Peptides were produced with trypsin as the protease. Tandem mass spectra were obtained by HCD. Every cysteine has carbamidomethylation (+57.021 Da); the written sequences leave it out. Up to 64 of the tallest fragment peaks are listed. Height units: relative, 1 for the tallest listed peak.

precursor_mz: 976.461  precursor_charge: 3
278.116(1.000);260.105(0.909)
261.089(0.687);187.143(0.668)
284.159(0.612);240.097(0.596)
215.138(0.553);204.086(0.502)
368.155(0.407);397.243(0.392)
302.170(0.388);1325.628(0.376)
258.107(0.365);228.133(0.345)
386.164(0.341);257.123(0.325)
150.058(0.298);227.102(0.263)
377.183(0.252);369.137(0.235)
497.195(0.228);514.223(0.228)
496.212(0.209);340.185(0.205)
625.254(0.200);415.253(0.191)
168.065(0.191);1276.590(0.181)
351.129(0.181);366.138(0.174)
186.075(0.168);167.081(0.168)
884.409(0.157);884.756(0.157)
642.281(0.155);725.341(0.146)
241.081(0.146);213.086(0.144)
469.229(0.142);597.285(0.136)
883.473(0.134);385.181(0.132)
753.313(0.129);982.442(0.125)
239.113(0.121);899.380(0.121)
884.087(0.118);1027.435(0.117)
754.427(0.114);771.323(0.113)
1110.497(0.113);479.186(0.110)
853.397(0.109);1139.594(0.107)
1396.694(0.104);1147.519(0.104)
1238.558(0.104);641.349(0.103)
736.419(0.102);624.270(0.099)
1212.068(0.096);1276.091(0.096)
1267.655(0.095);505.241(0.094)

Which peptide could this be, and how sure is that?
TLSLPELEQQQEQQQEQQQEQVQM, 0.99

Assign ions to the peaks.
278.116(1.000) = y2;260.105(0.909) = y2-H2O
261.089(0.687) = y2-NH3;187.143(0.668) = a2
284.159(0.612) = b3-H2O;240.097(0.596) = ?
215.138(0.553) = b2;204.086(0.502) = ?
368.155(0.407) = internal-EQQ-H2O;397.243(0.392) = b4-H2O
302.170(0.388) = b3;1325.628(0.376) = ?
258.107(0.365) = ?;228.133(0.345) = ?
386.164(0.341) = internal-EQQ;257.123(0.325) = ?
150.058(0.298) = y1;227.102(0.263) = ?
377.183(0.252) = y3;369.137(0.235) = ?
497.195(0.228) = ?;514.223(0.228) = internal-EQQQ
496.212(0.209) = ?;340.185(0.205) = internal-LPE
625.254(0.200) = ?;415.253(0.191) = b4
168.065(0.191) = ?;1276.590(0.181) = ?
351.129(0.181) = ?;366.138(0.174) = ?
186.075(0.168) = ?;167.081(0.168) = ?
884.409(0.157) = ?;884.756(0.157) = ?
642.281(0.155) = ?;725.341(0.146) = internal-PELEQQ
241.081(0.146) = ?;213.086(0.144) = ?
469.229(0.142) = internal-PELE;597.285(0.136) = internal-PELEQ
883.473(0.134) = b8;385.181(0.132) = internal-QQQ
753.313(0.129) = ?;982.442(0.125) = ?
239.113(0.121) = ?;899.380(0.121) = ?
884.087(0.118) = ?;1027.435(0.117) = ?
754.427(0.114) = b7;771.323(0.113) = ?
1110.497(0.113) = ?;479.186(0.110) = ?
853.397(0.109) = ?;1139.594(0.107) = b10
1396.694(0.104) = b12;1147.519(0.104) = ?
1238.558(0.104) = ?;641.349(0.103) = b6
736.419(0.102) = b7-H2O;624.270(0.099) = ?
1212.068(0.096) = ?;1276.091(0.096) = ?
1267.655(0.095) = b11;505.241(0.094) = y4